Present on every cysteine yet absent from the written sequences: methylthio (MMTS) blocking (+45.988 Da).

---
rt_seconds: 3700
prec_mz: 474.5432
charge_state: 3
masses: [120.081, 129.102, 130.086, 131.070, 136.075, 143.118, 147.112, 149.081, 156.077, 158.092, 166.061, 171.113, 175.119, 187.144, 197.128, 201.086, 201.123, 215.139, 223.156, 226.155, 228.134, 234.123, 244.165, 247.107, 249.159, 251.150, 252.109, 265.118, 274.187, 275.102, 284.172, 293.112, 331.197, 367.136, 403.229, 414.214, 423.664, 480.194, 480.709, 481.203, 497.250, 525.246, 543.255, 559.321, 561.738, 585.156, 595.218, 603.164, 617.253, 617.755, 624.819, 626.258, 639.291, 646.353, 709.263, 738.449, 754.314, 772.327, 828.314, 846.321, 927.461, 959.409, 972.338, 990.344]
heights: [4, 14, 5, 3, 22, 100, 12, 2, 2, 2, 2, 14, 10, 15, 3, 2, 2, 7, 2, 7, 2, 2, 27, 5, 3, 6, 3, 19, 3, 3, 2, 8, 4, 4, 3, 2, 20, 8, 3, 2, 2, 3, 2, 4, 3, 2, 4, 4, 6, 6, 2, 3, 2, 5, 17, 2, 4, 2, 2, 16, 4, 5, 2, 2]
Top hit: GLEYLHNDCSPK (prob. 99%)
Modified residues: only the fixed ones; Precursor mass error: -2.6 ppm; Intensity explained: 74%; Cleavages seen: 10 of 11; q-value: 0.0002; Observed mass: 1420.608 Da
Fragment matches: 129.102 (y1-H2O) | 130.086 (y1-NH3) | 136.075 (Imm-Y) | 143.118 (a2) | 147.112 (y1) | 171.113 (b2) | 223.156 (internal-LH-CO) | 226.155 (y2-H2O) | 244.165 (y2) | 251.150 (internal-LH) | 252.109 (internal-HN) | 265.118 (internal-EY-CO) | 275.102 (internal-EY-H2O) | 293.112 (internal-EY) | 331.197 (y3) | 367.136 (internal-HND) | 414.214 (internal-YLH) | 423.664 (y7^2) | 480.194 (y4) | 543.255 (internal-EYLH) | 561.738 (y9^2) | 595.218 (y5) | 617.253 (y10-H2O^2) | 617.755 (y10-H2O^2 13C) | 626.258 (y10^2) | 709.263 (y6) | 828.314 (y7-H2O) | 846.321 (y7) | 959.409 (y8)

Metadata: In terms of species, the sample is from Marchantia polymorpha. The peptides come from proteins digested with trypsin. The fragmentation method was HCD, and the measurements were made on Orbitrap Exploris 480.